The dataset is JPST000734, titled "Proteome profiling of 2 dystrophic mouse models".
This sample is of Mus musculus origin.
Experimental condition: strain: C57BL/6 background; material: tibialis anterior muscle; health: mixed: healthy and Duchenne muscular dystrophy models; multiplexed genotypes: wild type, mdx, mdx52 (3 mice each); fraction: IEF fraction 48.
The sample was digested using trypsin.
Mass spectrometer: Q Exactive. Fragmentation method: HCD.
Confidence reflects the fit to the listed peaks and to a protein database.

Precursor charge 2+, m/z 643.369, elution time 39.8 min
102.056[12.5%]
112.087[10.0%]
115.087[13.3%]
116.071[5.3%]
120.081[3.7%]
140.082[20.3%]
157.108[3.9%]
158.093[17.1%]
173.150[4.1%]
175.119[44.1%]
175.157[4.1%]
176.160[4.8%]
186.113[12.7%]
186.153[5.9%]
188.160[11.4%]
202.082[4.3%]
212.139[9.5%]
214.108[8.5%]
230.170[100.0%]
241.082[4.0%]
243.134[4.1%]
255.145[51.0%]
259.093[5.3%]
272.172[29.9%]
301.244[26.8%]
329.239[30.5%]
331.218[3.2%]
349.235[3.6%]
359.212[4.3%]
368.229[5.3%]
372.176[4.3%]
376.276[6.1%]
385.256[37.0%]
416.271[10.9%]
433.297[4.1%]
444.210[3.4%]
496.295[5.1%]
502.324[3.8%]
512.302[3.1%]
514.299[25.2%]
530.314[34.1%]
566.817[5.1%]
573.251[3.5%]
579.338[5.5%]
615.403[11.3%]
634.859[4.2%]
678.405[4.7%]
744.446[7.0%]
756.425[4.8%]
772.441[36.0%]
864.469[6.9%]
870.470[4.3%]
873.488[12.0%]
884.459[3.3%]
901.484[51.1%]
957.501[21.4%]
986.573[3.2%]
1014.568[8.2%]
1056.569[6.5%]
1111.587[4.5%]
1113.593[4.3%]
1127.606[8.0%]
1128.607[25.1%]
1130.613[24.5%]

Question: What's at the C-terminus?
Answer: Arginine, i.e. R.

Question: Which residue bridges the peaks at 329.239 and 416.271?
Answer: Difference 87.032, in line with serine (S) (residue mass 87.032).

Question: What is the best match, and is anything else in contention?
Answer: [TMT6plex]-VSNLEELPR (confidence 99%)

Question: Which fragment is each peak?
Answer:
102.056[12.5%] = E immonium
112.087[10.0%] = R-NH3 immonium
115.087[13.3%] = unassigned
116.071[5.3%] = unassigned
120.081[3.7%] = unassigned
140.082[20.3%] = unassigned
157.108[3.9%] = y1-H2O
158.093[17.1%] = y1-NH3
173.150[4.1%] = unassigned
175.119[44.1%] = y1
175.157[4.1%] = unassigned
176.160[4.8%] = unassigned
186.113[12.7%] = unassigned
186.153[5.9%] = unassigned
188.160[11.4%] = unassigned
202.082[4.3%] = int(SN)
212.139[9.5%] = unassigned
214.108[8.5%] = unassigned
230.170[100.0%] = tag ion
241.082[4.0%] = int(EE-H2O)
243.134[4.1%] = int(LE)
255.145[51.0%] = y2-NH3
259.093[5.3%] = int(EE)
272.172[29.9%] = y2
301.244[26.8%] = a1
329.239[30.5%] = b1
331.218[3.2%] = unassigned
349.235[3.6%] = unassigned
359.212[4.3%] = unassigned
368.229[5.3%] = y3-NH3
372.176[4.3%] = int(LEE)
376.276[6.1%] = unassigned
385.256[37.0%] = y3
416.271[10.9%] = b2
433.297[4.1%] = unassigned
444.210[3.4%] = int(SNLE)
496.295[5.1%] = unassigned
502.324[3.8%] = a3
512.302[3.1%] = b3-H2O
514.299[25.2%] = y4
530.314[34.1%] = b3
566.817[5.1%] = unassigned
573.251[3.5%] = unassigned
579.338[5.5%] = unassigned
615.403[11.3%] = unassigned
634.859[4.2%] = parent-NH3++
678.405[4.7%] = unassigned
744.446[7.0%] = a5
756.425[4.8%] = y6
772.441[36.0%] = b5
864.469[6.9%] = unassigned
870.470[4.3%] = y7
873.488[12.0%] = a6
884.459[3.3%] = b6-NH3
901.484[51.1%] = b6
957.501[21.4%] = y8
986.573[3.2%] = a7
1014.568[8.2%] = b7
1056.569[6.5%] = unassigned
1111.587[4.5%] = unassigned
1113.593[4.3%] = unassigned
1127.606[8.0%] = unassigned
1128.607[25.1%] = unassigned
1130.613[24.5%] = unassigned

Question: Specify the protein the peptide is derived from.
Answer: Ferroptosis suppressor protein 1 (Aifm2, Q8BUE4), residues 209 to 217.

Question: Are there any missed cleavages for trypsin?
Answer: No site was missed.